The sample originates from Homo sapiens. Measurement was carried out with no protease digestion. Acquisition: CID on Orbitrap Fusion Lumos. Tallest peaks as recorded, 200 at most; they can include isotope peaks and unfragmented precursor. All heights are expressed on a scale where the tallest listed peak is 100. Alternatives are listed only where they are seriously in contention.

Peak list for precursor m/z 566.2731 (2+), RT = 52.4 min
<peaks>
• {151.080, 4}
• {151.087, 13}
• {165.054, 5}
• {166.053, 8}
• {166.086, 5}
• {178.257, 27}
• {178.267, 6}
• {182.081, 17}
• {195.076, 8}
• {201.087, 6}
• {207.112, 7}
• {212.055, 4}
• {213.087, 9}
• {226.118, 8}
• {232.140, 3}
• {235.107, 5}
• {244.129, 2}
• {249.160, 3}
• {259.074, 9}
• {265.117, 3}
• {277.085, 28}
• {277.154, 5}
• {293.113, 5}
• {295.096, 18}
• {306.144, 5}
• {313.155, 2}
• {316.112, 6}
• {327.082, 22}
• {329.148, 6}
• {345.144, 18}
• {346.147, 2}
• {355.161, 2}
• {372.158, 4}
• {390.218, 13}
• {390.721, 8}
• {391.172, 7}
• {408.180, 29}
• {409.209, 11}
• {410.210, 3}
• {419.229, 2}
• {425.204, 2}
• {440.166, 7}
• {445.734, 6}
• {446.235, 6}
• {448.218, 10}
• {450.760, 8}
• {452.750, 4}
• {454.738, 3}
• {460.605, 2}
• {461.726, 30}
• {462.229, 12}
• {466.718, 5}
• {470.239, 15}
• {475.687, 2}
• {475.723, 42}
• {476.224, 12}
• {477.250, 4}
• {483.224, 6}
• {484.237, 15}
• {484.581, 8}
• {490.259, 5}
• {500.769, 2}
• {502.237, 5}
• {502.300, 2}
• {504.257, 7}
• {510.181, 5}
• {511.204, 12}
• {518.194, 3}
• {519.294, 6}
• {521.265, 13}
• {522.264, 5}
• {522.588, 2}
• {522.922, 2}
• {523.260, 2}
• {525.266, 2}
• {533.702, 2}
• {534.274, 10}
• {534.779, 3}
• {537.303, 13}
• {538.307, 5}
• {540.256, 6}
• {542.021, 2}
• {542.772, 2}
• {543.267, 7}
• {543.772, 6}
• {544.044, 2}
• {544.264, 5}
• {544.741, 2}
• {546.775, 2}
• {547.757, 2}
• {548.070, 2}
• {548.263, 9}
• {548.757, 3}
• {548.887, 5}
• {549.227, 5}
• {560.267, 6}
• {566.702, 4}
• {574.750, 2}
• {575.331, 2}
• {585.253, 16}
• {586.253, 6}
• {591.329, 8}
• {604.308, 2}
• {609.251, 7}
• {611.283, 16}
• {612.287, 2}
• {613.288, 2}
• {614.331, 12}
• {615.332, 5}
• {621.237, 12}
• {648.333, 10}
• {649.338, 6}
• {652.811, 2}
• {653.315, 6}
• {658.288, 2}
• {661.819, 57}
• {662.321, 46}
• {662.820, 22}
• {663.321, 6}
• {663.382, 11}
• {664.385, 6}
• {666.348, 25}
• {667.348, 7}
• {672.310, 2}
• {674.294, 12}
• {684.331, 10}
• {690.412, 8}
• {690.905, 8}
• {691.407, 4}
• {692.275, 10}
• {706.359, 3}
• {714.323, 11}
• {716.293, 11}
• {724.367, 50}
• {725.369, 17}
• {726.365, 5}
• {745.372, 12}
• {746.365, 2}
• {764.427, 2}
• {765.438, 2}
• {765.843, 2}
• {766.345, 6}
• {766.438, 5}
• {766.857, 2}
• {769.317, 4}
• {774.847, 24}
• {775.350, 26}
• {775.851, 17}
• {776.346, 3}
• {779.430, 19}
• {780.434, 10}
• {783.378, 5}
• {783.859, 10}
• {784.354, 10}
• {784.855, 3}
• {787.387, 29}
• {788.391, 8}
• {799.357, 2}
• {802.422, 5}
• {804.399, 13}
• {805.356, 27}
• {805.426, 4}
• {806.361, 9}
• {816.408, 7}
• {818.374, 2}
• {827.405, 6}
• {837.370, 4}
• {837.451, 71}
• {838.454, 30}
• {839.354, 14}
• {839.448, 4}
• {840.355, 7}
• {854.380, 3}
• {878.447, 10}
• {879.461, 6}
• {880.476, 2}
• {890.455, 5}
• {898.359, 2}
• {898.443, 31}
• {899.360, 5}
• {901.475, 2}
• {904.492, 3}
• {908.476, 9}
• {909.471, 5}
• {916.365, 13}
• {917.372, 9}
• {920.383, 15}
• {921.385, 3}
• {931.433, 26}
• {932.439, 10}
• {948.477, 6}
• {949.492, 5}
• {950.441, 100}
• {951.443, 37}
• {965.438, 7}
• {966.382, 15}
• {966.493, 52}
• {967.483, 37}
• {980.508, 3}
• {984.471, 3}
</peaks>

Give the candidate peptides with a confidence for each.
  FGKDYLLEM[Oxidation] (0.99)

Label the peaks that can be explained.
166.053 [y(1)] | 277.085 [y(2)-H2O] | 295.096 [y(2)] | 306.144 [b(5)++] | 408.180 [y(3)] | 419.229 [b(7)++] | 448.218 [b(4)] | 521.265 [y(4)] | 522.264 [y(4) isotope] | 534.274 [precursor-CH4SO++] | 534.779 [precursor-CH4SO++ isotope] | 611.283 [b(5)] | 612.287 [b(5) isotope] | 684.331 [y(5)] | 706.359 [b(6)-H2O] | 724.367 [b(6)] | 725.369 [b(6) isotope] | 799.357 [y(6)] | 837.451 [b(7)] | 838.454 [b(7) isotope] | 948.477 [b(8)-H2O] | 966.493 [b(8)] | 984.471 [y(8)]
Another precursor seems to contribute: YAAIRDNYF, 2+, precursor 566.77. Ions: 166.086 [y(1)] | 235.107 [b(2)] | 329.148 [y(2)] | 575.331 [b(5)] | 714.323 [y(5)] | 804.399 [b(7)] | 827.405 [y(6)] | 898.443 [y(7)]